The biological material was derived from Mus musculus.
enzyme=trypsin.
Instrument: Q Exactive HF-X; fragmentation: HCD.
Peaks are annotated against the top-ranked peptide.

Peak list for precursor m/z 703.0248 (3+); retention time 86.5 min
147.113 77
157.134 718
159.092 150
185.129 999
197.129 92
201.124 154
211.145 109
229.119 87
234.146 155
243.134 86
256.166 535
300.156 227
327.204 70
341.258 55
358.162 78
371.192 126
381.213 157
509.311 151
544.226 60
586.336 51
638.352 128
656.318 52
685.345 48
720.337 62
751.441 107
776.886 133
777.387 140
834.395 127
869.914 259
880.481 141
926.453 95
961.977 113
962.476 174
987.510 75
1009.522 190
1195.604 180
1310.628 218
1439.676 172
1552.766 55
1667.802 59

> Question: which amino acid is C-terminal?
K (lysine).

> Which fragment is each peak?
147.11 → y1
157.13 → a2
159.09 → imm W
185.13 → b2
201.12 → int DL-CO
229.12 → int DL
234.15 → y2
243.13 → int LE
256.17 → b3
300.16 → int LAD
327.20 → int AALA
358.16 → int DLE
371.19 → int ALAD
381.21 → y3
509.31 → y4
638.35 → y5
720.34 → y11^2+
751.44 → y6
776.89 → y12^2+
777.39 → y12^2+ iso1
834.40 → y13^2+
869.91 → y14^2+
880.48 → y7
926.45 → y15^2+
961.98 → y16^2+
962.48 → y16^2+ iso1
1009.52 → y8
1195.60 → y9
1310.63 → y10
1439.68 → y11
1552.77 → y12
1667.80 → y13

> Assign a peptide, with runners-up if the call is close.
LAALADLEDWEELEKFSK
Confidence in the match: 99%

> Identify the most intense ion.
The ion at m/z 185.129 is b2, corresponding to the first 2 residues (LA), charge 1+.